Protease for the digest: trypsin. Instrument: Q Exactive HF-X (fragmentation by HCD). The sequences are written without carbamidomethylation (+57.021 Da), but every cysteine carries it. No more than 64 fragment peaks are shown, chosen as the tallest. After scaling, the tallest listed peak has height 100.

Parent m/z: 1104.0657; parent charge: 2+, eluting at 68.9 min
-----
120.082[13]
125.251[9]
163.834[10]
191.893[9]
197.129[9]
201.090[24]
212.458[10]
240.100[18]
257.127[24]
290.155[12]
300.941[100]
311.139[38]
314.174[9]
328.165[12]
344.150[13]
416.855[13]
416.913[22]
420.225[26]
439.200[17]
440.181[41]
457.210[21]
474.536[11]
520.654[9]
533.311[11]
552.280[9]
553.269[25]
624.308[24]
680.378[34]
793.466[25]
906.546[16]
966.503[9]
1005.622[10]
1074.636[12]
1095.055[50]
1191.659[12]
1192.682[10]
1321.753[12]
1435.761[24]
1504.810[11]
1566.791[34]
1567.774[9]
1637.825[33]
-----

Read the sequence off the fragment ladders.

Neutral mass 2206.117 Da (precursor m/z 1104.0657, 2+).

In the y series, reading runs from the C-terminus and begins at water plus a proton (19.018):
y? 420.225: +401.207 = an unresolved gap
y? 533.311: +113.086 = L/I
y? 680.378: +147.067 = F
y? 793.466: +113.088 = L/I
y? 906.546: +113.080 = L/I
y? 1005.622: +99.076 = V
y? 1435.761: +430.139 = an unresolved gap
y? 1566.791: +131.030 = M
y? 1637.825: +71.034 = A
Remaining mass between the last y ion and MH+: 569.30 = an unresolved gap

b-ion series, N-terminus onward, starting at 1.007 (a proton):
b2 257.127: +256.120 = a gap consistent with Q + Q
b3 328.165: +71.038 = A
b4 457.210: +129.045 = E

Between the cleavages of b 457.210 and y 1637.825, by the precursor mass: 113.10 = L/I

From these steps alone: [gap 256.120]AELAM[gap 430.139]VLLFL[gap 401.207]. Leu and Ile weigh the same, so both are written L.

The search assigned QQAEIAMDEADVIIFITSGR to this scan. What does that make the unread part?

256.120 = QQ (calculated 256.117)
430.139 = DEAD (calculated 430.134)
401.207 = TSGR (calculated 401.202)
Peptide mass: 2206.094 Da (calculated).

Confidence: secure
Peak assignments: 420.225 -> y4 | 533.311 -> y5 | 680.378 -> y6 | 793.466 -> y7 | 906.546 -> y8 | 1005.622 -> y9 | 1435.761 -> y13 | 1566.791 -> y14 | 1637.825 -> y15 | 257.127 -> b2 | 328.165 -> b3 | 457.210 -> b4 | 240.100 -> b2-NH3 | 311.139 -> b3-NH3 | 439.200 -> b4-H2O | 440.181 -> b4-NH3 | 552.280 -> b5-H2O | 553.269 -> b5-NH3 | 624.308 -> b6-NH3 | 1095.055 -> prec-H2O(2+) | 201.090 -> internal-AE | 314.174 -> internal-AEI | 120.082 -> imm(F)